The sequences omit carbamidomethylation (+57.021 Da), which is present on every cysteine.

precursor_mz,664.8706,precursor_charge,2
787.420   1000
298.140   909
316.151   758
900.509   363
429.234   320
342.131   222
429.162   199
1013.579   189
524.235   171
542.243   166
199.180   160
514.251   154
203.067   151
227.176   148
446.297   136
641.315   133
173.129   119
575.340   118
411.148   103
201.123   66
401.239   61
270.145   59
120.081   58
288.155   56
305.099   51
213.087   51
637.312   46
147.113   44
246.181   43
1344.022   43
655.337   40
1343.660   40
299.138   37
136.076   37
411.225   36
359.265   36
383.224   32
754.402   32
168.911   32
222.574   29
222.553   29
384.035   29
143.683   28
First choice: DSIIIPDESIVK (high, 99%)
Calculated monoisotopic mass: 1327.7235 Da; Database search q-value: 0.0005; From protein: Helicase C-terminal domain-containing protein (SMACR_04070, A0A8S8ZMF1); Residues: 280-291; Taxon: Sordaria macrospora; Residues the ladder does not order: D1-S2, P6-D7
Ion assignments:
m/z 147.113: y(1)
m/z 246.181: y(2)
m/z 359.265: y(3)
m/z 446.297: y(4)
m/z 575.340: y(5)
m/z 787.420: y(7)
m/z 900.509: y(8)
m/z 1013.579: y(9)
m/z 203.067: b(2)
m/z 316.151: b(3)
m/z 429.234: b(4)
m/z 754.402: b(7)
m/z 298.140: b(3)-H2O
m/z 411.225: b(4)-H2O
m/z 288.155: a(3)
m/z 401.239: a(4)
m/z 173.129: int. SI-CO
m/z 199.180: int. II-CO
m/z 201.123: int. SI
m/z 213.087: int. PD
m/z 227.176: int. II
m/z 342.131: int. PDE
m/z 429.162: int. PDES
m/z 542.243: int. PDESI
m/z 641.315: int. PDESIV

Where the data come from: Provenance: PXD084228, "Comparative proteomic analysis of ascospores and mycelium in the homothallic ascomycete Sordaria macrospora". Sample source (organism): Sordaria macrospora. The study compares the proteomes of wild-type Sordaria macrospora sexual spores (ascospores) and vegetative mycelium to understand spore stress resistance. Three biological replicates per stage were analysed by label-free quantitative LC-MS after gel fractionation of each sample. The sample: genotype: wild type; medium: SWG medium. The digesting enzyme was trypsin. The spectra come from Q Exactive HF, and fragmentation was by HCD.